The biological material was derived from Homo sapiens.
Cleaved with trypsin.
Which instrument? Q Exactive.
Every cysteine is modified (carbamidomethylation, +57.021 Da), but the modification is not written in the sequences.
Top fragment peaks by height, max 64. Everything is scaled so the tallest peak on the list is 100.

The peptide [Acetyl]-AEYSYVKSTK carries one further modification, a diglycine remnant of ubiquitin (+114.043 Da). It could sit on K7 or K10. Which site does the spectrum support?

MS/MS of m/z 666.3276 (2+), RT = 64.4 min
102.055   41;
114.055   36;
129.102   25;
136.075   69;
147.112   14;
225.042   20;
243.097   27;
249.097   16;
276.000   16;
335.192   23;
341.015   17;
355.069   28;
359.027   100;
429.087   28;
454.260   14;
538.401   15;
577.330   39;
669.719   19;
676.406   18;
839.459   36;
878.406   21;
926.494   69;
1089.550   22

Supporting ion data: y1 at 147.112 and y3 at 335.192. Fit: K7, not K10. The modified site is K7, giving [Acetyl]-AEYSYVK[GG]STK.

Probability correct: 0.99
Labelled peaks:
102.055 → imm. E
114.055 → b1
129.102 → y1-H2O
136.075 → imm. Y
147.112 → y1
243.097 → b2
335.192 → y3
577.330 → y4
839.459 → y6
926.494 → y7
1089.550 → y8